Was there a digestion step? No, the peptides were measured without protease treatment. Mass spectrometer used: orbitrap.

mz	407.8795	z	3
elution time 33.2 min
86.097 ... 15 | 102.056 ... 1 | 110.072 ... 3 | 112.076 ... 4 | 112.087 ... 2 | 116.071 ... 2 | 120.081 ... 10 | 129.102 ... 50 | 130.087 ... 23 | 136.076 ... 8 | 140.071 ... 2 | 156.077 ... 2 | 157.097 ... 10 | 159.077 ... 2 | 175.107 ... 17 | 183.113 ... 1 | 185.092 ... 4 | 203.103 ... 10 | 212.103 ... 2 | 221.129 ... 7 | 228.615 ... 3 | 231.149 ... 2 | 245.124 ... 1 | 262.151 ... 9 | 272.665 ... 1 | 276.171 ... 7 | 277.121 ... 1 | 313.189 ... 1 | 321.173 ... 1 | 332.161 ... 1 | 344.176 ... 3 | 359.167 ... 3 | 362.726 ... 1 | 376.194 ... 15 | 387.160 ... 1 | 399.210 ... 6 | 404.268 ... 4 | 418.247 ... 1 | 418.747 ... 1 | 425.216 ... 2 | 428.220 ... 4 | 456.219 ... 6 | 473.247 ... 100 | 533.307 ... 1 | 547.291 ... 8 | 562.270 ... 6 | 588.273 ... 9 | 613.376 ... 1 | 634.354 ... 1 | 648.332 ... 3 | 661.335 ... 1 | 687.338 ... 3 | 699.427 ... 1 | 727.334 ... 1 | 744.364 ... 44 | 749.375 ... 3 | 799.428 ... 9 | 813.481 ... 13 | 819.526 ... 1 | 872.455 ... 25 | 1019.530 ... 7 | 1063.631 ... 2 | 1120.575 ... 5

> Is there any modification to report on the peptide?
Nope.

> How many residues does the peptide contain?
Residues: 11.

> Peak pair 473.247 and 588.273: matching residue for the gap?
Subtraction gives 115.026, which matches the residue mass of aspartate (D) (115.027).

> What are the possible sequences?
TTFKGVDPNSR [99%]

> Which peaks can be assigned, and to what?
262.151 y2; 376.194 y3; 473.247 y4; 588.273 y5; 687.338 y6; 344.176 y6 2+; 744.364 y7; 872.455 y8; 1019.530 y9; 1120.575 y10; 203.103 b2; 634.354 b6; 749.375 b7; 245.124 y2-NH3; 359.167 y3-NH3; 456.219 y4-NH3; 228.615 y4-NH3 2+; 727.334 y7-NH3; 428.220 y8-NH3 2+; 185.092 b2-H2O; 332.161 b3-H2O; 175.107 a2; 129.102 internal-GV-CO; 157.097 internal-GV; 212.103 internal-PN; 276.171 internal-FK; 112.087 imm(R-NH3); 120.081 imm(F)

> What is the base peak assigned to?
Ion: y4. m/z: 473.247. Corresponds to the last 4 residues (PNSR), charge 1+.

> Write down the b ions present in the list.
b2, b6 and b7.

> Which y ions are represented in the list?
y2, y3, y4, y5, y6, y7, y8, y9 and y10.